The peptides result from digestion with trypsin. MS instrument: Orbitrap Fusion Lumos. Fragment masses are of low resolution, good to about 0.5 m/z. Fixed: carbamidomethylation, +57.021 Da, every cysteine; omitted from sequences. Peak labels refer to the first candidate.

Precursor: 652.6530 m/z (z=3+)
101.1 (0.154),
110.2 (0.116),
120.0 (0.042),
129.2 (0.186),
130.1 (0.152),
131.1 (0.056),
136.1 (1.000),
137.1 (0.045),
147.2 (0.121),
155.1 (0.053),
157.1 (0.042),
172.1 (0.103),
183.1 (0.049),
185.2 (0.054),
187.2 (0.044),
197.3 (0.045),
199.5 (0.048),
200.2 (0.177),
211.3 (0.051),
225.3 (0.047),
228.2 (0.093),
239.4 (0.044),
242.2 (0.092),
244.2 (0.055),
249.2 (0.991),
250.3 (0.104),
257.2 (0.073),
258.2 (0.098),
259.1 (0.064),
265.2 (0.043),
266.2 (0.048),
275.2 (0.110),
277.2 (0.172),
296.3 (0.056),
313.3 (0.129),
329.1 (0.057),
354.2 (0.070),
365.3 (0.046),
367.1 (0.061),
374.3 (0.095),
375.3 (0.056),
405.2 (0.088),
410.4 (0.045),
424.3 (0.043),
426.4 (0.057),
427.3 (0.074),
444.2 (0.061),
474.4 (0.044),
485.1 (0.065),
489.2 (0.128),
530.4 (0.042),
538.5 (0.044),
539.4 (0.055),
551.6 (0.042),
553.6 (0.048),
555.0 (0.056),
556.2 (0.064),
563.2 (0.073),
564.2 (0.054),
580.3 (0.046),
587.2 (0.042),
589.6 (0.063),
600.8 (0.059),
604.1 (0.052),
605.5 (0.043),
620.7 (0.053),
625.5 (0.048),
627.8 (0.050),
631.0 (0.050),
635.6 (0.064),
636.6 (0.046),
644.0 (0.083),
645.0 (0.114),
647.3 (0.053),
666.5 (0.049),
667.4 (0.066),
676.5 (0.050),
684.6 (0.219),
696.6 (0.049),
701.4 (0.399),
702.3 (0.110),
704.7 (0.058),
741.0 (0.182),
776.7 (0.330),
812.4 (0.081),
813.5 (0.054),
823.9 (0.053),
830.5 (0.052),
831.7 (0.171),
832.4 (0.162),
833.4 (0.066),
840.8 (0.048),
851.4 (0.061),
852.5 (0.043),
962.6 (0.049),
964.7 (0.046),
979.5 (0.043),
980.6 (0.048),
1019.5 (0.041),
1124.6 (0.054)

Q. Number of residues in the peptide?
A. Its length is 17 residues.

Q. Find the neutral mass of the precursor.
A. Using (m/z − 1.00728) × 3, the mass is 1954.937 Da.

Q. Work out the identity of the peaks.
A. 147.2 (y1 +K), 275.2 (y2 +Q), 374.3 (y3 +V), 489.2 (y4 +D), 701.4 (y6 +PD), 1124.6 (y10), 684.6 (y12^2 +NE), 741.0 (y13^2 +L), 776.7 (y14^2 +A), 277.2 (b2 +YL), 405.2 (b3 +Q), 832.4 (b7), 257.2 (y2-H2O), 258.2 (y2-NH3), 587.2 (y5-NH3), 812.4 (y7-NH3), 249.2 (a2), 110.2 (immonium H), 136.1 (immonium Y), 702.3 (y6 M+1), 813.5 (y7-NH3 M+1), 833.4 (b7 M+1)

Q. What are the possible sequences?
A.
1. YLQALNEGTHQPDDVQK (prob. 99%)